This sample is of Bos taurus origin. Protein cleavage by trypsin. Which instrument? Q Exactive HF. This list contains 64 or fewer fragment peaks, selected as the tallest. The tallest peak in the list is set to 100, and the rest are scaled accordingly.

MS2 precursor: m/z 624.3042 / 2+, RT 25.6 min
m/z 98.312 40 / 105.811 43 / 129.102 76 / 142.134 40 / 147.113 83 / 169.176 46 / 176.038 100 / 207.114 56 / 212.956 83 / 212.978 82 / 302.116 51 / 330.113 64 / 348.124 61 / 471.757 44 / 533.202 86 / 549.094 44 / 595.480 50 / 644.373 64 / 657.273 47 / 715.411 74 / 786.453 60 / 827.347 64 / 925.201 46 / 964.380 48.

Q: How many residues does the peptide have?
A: 12 residues long.

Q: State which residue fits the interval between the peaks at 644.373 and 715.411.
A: They sit 71.038 apart, and that matches alanine (A) (residue mass 71.037).

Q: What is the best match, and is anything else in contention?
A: [Formyl]-M[Oxidation]ATNAAAQNAIK
Posterior probability: 90%

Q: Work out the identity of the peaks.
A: y1-H2O+ (129.10) | y1+ (147.11) | b1+ (176.04) | b3-H2O+ (330.11) | b3+ (348.12) | b5+ (533.20) | y6+ (644.37) | b7-H2O+ (657.27) | y7+ (715.41) | y8+ (786.45)

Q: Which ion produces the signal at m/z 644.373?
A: The ion y6+ accounts for m/z 644.373: the last 6 residues (AQNAIK), charge 1+.

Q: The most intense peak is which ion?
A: mz=176.038; ion=b1+; description=the first residue (M), charge 1+

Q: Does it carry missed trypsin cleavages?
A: It has none.

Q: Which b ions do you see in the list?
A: b1, b3 and b5.